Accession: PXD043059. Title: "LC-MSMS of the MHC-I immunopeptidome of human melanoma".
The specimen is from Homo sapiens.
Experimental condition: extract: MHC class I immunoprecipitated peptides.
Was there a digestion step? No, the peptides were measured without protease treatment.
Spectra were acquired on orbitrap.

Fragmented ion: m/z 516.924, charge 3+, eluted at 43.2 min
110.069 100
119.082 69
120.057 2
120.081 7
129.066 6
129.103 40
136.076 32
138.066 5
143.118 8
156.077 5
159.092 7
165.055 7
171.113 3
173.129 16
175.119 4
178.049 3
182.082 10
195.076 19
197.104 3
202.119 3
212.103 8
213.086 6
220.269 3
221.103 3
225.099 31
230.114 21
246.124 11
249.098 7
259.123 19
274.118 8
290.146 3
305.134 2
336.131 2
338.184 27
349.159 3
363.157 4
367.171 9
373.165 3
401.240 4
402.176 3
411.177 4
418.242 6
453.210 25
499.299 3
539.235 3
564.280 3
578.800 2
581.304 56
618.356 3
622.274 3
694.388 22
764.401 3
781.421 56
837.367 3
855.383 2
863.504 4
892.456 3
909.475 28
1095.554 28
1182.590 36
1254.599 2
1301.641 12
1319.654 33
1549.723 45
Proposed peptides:
* TQHSWQSLKDRY: 0.99
Elemental formula: C68H101N21O21; Intensity explained: 66%; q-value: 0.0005; Protein: Telomeric repeat-binding factor 2-interacting protein 1 (TERF2IP, Q9NYB0); Location: 173-184; Species: Homo sapiens; Neutral mass: 1547.750 Da; Residues the ladder does not order: T1-Q2
Peak annotations: 110.07 is imm(H), 136.08 is imm(Y), 159.09 is imm(W), 182.08 is y1, 197.10 is int(HS-CO), 202.12 is a2, 212.10 is b2-H2O, 213.09 is b2-NH3, 225.10 is int(HS), 230.11 is b2, 246.12 is int(SW-CO), 274.12 is int(SW), 338.18 is y2, 349.16 is b3-H2O, 367.17 is b3, 402.18 is int(SWQ), 411.18 is int(HSW), 453.21 is y3, 539.24 is int(QHSW), 564.28 is y4-NH3, 581.30 is y4, 622.27 is b5-H2O, 694.39 is y5, 764.40 is y6-NH3, 781.42 is y6, 837.37 is b7-H2O, 855.38 is b7, 892.46 is y7-NH3, 909.48 is y7, 1095.55 is y8, 1182.59 is y9, 1301.64 is y10-H2O, 1319.65 is y10